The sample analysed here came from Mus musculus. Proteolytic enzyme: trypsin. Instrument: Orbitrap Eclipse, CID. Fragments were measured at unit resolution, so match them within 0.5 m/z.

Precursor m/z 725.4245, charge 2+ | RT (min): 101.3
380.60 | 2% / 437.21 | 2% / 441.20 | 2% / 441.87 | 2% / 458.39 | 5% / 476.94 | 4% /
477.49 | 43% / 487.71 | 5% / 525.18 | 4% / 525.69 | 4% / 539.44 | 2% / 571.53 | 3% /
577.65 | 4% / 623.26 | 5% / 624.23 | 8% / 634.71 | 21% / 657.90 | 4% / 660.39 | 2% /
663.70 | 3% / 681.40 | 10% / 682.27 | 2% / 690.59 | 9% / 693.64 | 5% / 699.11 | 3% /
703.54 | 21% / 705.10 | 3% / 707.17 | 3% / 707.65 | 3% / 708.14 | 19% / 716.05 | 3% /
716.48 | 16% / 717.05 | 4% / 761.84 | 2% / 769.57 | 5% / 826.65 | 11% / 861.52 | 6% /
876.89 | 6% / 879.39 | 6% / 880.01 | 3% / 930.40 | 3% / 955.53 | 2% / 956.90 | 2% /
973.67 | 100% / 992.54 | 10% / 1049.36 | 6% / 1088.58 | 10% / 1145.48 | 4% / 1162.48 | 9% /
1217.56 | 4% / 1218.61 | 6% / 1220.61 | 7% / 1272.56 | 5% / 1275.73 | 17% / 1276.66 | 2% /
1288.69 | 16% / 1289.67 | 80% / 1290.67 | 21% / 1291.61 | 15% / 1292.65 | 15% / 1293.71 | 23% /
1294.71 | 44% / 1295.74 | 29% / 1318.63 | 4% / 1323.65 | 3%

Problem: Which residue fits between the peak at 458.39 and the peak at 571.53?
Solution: The interval measures 113.14 and matches leucine or isoleucine (L/I), residue mass 113.08.

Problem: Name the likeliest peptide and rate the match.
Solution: [TMTpro]-GDFGPTLGLLR - firm, 99%

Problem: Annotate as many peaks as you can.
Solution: y4 458.39 | y5 571.53 | y7 769.57 | y8 826.65 | y9 973.67 | y10 1088.58 | b2 477.49 | b3 624.23 | b4 681.40 | b6 879.39 | b7 992.54 | b9 1162.48 | b10 1275.73 | y4-NH3 441.20 | y9-H2O 955.53 | b6-H2O 861.52 | prec-H2O²⁺ 716.48 | b4 iso1 682.27 | b10 iso1 1276.66

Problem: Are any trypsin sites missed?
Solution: No.